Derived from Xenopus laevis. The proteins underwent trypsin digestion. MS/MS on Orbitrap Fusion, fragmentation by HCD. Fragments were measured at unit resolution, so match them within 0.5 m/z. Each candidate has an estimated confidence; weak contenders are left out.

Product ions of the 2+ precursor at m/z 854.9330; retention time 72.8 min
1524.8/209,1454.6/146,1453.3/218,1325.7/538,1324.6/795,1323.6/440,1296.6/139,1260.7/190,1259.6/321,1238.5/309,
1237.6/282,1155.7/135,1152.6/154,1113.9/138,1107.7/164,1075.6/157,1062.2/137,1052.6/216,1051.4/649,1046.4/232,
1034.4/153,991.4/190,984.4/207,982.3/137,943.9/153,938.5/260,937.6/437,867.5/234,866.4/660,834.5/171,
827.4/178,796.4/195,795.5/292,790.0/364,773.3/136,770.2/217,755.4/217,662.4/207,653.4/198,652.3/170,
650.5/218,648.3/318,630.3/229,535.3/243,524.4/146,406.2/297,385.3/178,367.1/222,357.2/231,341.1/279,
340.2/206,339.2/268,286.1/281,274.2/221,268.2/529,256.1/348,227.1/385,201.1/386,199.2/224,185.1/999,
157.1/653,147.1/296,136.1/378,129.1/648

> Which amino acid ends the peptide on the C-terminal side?
Lysine [K].

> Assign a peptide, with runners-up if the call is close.
ALAESWNAAFLESTAK
Confidence: very strong, 99%

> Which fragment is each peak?
129.1 is y1-H2O, 147.1 is y1, 157.1 is a2, 185.1 is b2, 201.1 is y2-NH3, 256.1 is b3, 357.2 is a4, 367.1 is b4-H2O, 385.3 is b4, 406.2 is y4, 535.3 is y5, 630.3 is a6 or y6-H2O, 648.3 is y6, 755.4 is b7-NH3, 795.5 is y7, 796.4 is y7 M+1, 866.4 is y8, 867.5 is y8 M+1, 937.6 is y9, 938.5 is y9 M+1, 1051.4 is y10, 1052.6 is y10 M+1, 1237.6 is y11, 1324.6 is y12, 1325.7 is y12 M+1, 1524.8 is y14

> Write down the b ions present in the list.
b2, b3 and b4.

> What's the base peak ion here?
The ion observed at m/z 185.1 is b2. It represents the first 2 residues (AL), charge 1+.

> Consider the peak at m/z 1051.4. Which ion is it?
The peak at m/z 1051.4 belongs to y10, i.e. the last 10 residues (NAAFLESTAK), charge 1+.

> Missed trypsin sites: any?
None were missed.